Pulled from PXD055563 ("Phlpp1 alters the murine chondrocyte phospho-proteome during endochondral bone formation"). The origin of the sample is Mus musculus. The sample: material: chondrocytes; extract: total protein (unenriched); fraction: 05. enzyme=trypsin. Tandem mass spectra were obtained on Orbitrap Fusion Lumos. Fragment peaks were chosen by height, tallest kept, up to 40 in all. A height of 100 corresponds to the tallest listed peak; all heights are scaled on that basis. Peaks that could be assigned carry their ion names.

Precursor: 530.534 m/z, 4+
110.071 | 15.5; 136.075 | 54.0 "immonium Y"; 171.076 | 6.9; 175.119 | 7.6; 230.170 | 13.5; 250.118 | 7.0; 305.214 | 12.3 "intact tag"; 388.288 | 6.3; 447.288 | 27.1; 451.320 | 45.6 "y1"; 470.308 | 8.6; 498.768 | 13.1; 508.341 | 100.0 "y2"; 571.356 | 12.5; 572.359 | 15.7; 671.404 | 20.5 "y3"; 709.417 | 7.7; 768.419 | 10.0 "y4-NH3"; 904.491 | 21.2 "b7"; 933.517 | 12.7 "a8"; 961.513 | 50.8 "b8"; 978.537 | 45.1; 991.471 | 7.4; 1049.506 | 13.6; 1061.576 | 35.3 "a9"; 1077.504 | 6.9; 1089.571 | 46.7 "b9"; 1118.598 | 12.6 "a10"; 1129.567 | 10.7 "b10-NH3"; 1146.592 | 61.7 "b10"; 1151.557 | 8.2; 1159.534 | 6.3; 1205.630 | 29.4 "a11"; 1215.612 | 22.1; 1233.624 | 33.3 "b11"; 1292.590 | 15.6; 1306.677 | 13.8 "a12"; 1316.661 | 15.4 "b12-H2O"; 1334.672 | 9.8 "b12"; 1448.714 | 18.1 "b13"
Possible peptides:
* [+304.2071]-GNR[+14.0157]GSGGGQGSTNYGK[+304.2071], 80%
* anything else, 20%
Neutral mass: 2118.107 Da